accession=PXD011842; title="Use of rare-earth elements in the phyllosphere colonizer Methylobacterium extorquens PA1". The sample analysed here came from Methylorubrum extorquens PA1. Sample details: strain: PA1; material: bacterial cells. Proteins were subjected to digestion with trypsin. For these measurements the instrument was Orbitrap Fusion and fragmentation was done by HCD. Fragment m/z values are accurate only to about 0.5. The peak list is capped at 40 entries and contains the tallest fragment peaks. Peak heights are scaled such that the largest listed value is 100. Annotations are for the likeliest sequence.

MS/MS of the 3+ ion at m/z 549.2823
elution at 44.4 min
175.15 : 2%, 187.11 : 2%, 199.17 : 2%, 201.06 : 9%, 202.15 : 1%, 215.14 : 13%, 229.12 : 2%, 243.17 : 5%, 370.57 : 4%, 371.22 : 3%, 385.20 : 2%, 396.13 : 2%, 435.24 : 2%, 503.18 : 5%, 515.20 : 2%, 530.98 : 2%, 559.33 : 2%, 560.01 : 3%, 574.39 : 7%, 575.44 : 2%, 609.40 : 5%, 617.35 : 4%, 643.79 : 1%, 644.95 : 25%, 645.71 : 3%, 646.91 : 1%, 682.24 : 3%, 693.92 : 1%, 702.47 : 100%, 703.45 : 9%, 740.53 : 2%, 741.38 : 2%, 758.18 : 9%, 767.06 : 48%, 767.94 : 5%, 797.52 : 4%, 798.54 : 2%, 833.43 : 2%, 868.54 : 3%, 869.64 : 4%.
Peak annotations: y1 +R = 175.15; y4 +SQL = 503.18; y5 +A = 574.39; y7 +C(+57.02)V = 833.43; y9 2+ +RE = 560.01; y10 2+ +V = 609.40; y11 2+ +A = 644.95; y12 2+ +D = 702.47; y13 2+ +E = 767.06; b2 +IE = 243.17; y13-H2O 2+ = 758.18; a2 = 215.14; y5 isotope = 575.44
Proposed sequence: IEDAVREC(+57.02)VASQLR, very strong, 99%
Calculated monoisotopic mass: 1644.8254 Da; Precursor mass error: -0.2 ppm; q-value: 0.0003; Precursor neutral mass: 1644.825 Da; Stretches of unproven order: R6-E7, C8-V9, S11-L13